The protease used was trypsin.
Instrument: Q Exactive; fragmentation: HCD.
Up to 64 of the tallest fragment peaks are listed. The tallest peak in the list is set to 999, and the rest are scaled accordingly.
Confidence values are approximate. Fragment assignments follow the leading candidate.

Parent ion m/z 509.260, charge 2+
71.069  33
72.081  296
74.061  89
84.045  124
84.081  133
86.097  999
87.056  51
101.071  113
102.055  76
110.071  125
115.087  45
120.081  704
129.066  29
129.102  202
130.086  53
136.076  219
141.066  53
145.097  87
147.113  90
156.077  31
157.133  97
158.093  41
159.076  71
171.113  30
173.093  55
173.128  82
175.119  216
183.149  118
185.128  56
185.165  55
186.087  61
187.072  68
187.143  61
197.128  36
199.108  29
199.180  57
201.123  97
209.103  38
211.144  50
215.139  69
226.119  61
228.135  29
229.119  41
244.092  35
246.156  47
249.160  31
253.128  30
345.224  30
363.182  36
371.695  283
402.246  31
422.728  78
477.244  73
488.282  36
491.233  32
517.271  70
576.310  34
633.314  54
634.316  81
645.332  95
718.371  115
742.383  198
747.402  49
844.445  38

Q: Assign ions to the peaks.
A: 175.119 [y1 +R]; 246.156 [y2 +A]; 488.282 [y4 +LE]; 718.371 [y6 +TE]; 187.072 [b2 +GE]; 158.093 [y1-NH3]; 159.076 [a2]; 74.061 [immonium T]; 84.045 [immonium E-H2O]; 86.097 [immonium L/I]; 102.055 [immonium E]

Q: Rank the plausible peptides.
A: GELTELEAR
Match confidence: 90%
Other contenders: none in contention

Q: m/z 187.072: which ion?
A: The signal at m/z 187.072 corresponds to b2, namely the first 2 residues (GE), charge 1+.